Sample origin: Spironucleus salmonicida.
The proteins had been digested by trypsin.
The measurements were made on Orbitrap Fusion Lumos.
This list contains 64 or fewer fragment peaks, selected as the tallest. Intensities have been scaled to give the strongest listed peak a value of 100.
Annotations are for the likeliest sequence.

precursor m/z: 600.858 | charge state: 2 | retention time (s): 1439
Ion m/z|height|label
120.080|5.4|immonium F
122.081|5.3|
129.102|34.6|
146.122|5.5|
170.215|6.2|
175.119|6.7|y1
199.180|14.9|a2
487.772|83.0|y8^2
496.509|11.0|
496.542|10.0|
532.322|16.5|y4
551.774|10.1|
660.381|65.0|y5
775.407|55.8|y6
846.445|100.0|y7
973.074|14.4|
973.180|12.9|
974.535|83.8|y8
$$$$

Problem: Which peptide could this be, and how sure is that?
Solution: LIKADQPLFR, probability 0.99

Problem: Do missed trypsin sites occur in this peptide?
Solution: 1; cleavage was missed after K3.

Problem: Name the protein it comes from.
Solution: Dynein heavy chain (SS50377_14661, V6LX80), residues 2348 to 2357.

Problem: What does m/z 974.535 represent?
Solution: The ion at m/z 974.535 is y8, corresponding to the last 8 residues (KADQPLFR), charge 1+.